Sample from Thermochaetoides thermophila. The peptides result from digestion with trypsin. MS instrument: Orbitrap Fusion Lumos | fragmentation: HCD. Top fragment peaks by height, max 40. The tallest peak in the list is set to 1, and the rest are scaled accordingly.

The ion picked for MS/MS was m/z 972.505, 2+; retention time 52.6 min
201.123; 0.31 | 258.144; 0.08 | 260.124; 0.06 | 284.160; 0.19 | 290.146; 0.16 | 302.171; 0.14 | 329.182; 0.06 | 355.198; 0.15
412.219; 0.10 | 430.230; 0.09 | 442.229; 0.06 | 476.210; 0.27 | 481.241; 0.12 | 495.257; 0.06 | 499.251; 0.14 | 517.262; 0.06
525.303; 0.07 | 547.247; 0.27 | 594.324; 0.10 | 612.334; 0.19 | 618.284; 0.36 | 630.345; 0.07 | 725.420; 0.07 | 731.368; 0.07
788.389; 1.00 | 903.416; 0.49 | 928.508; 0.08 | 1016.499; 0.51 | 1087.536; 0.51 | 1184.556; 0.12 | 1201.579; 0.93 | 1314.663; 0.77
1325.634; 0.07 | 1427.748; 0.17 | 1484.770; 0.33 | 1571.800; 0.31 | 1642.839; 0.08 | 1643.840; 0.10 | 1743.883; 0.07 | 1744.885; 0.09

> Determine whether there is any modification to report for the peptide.
No, none.

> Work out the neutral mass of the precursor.
1942.995 Da, calculated as (m/z − 1.00728) × 2.

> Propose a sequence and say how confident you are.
{"TVTASGLLNALDGLAAGEDR": 0.99}

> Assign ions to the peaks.
b(2): 201.12
internal SGL: 258.14
internal TAS: 260.12
b(3)-H2O: 284.16
y(2): 290.15
b(3): 302.17
internal ASGL: 329.18
b(4)-H2O: 355.20
b(5)-H2O: 442.23
y(4): 476.21
b(6)-H2O: 499.25
b(6): 517.26
y(5): 547.25
b(7)-H2O: 612.33
y(6): 618.28
b(7): 630.35
b(8)-H2O: 725.42
y(7): 731.37
y(8): 788.39
y(9): 903.42
b(10): 928.51
y(10): 1016.50
y(11): 1087.54
y(12)-NH3: 1184.56
y(12): 1201.58
y(13): 1314.66
y(14): 1427.75
y(15): 1484.77
y(16): 1571.80
y(17): 1642.84
y(17) isotope: 1643.84
y(18): 1743.88
y(18) isotope: 1744.89

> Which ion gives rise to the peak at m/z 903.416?
That's y(9) at m/z 903.416, in other words the last 9 residues (DGLAAGEDR), charge 1+.

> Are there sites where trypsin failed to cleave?
None.